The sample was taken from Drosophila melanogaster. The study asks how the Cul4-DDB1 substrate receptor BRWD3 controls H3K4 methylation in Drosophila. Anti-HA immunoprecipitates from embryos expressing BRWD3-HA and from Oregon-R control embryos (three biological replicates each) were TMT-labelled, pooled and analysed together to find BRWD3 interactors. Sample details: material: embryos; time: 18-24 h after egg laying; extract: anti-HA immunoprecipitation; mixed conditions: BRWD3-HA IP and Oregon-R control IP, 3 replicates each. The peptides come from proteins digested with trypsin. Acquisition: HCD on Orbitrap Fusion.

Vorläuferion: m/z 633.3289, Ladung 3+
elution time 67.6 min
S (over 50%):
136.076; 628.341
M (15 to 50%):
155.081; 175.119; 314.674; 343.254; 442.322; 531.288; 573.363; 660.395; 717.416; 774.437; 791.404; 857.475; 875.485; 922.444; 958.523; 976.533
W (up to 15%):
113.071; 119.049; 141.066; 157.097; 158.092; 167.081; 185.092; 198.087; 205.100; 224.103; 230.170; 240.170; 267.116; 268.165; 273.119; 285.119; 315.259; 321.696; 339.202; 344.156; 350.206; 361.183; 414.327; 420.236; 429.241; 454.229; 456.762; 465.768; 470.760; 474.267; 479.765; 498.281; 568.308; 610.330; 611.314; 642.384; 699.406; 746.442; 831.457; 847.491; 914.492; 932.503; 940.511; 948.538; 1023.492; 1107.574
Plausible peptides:
1. [TMT6plex]-IVMSGGTTMYPGIADR: 99%
Calculated monoisotopic mass: 1896.9640 Da; Precursor mass error: +0.4 ppm; Intensity explained: 81%; Backbone bonds with an ion: 14 of 15; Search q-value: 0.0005; Precursor neutral mass: 1896.965 Da; Specificity: one end was not made by the enzyme; Residues whose order the peaks leave open: A14-D15
Explained peaks:
y(6)	628.34
imm(Y)	136.08
y(1)	175.12
b(2)	442.32
b(6)	774.44
b(3)	573.36
y(5)	531.29
y(7)	791.40
b(4)	660.40
b(8)-H2O	958.52
PG internal	155.08
b(5)	717.42
b(1)	343.25
b(7)-H2O	857.48
b(8)	976.53
y(6)++	314.67
b(7)	875.49
y(8)	922.44
cleaved tag	230.17
PGI internal	268.17
y(3)	361.18
y(6)-NH3	611.31
a(1)	315.26
a(7)	847.49
y(2)-NH3	273.12
y(4)	474.27
y(3)-NH3	344.16
y(9)	1023.49
PGIA internal	339.20
y(1)-NH3	158.09
PGIAD internal	454.23
a(8)	948.54
b(9)	1107.57
b(5)-H2O	699.41
y(6)-H2O	610.33
b(4)-H2O	642.38
a(6)	746.44
a(2)	414.33